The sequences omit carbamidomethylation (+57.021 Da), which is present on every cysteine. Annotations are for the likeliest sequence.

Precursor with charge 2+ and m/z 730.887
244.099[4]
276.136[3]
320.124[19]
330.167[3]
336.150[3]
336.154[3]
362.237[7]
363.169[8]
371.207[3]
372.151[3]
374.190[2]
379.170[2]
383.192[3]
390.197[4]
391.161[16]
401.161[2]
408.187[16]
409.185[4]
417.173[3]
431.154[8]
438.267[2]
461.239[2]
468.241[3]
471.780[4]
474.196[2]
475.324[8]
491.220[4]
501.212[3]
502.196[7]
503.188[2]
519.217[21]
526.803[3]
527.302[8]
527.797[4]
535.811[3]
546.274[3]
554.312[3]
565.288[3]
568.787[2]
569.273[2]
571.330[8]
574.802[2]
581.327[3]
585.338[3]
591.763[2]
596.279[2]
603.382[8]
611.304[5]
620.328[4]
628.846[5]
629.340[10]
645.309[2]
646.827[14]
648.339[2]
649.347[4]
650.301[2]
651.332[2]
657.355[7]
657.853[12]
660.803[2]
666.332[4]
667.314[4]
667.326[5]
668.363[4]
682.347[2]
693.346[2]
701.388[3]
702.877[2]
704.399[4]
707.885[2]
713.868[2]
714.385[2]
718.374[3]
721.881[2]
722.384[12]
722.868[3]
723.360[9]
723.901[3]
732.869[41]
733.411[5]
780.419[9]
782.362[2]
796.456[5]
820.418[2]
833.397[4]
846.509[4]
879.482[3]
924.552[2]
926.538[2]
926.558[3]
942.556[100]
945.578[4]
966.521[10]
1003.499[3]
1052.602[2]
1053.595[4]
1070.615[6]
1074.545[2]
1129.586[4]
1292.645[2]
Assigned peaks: y3 +SKK at 362.237 | y4 +L at 475.324 | y5 +Q at 603.382 | y8 +PLE at 942.556 | y8^2+ at 471.780 | y9 +Q at 1070.615 | y9^2+ at 535.811 | y10^2+ +A at 571.330 | y11^2+ +D at 628.846 | y12^2+ +G at 657.355 | b3 +FGD at 320.124 | b4 +A at 391.161 | b5 +Q at 519.217 | y8-H2O at 924.552 | y9-H2O at 1052.602 | y9-NH3 at 1053.595 | y9-H2O^2+ at 526.803 | y9-NH3^2+ at 527.302 | y11-NH3^2+ at 620.328 | y12-H2O^2+ at 648.339 | b5-H2O at 501.212 | b5-NH3 at 502.196 | a5 at 491.220 | p-H2O^2+ at 721.881 | p-NH3^2+ at 722.384 | internal GDAQ at 372.151 | internal QPLE at 468.241 | internal PLEQL at 581.327 | internal PLEQLS at 668.363
Ranked matches: {"FGDAQPLEQLSKK": "99%"}
Mods: none
Elemental formula: C65H105N17O21
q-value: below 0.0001

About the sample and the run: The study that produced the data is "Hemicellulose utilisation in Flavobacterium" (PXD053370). Sample: Flavobacterium sp. F52. Sample conditions: material: whole cells; medium: minimal A medium with glucose. The digest was prepared with trypsin. Run on Orbitrap Fusion.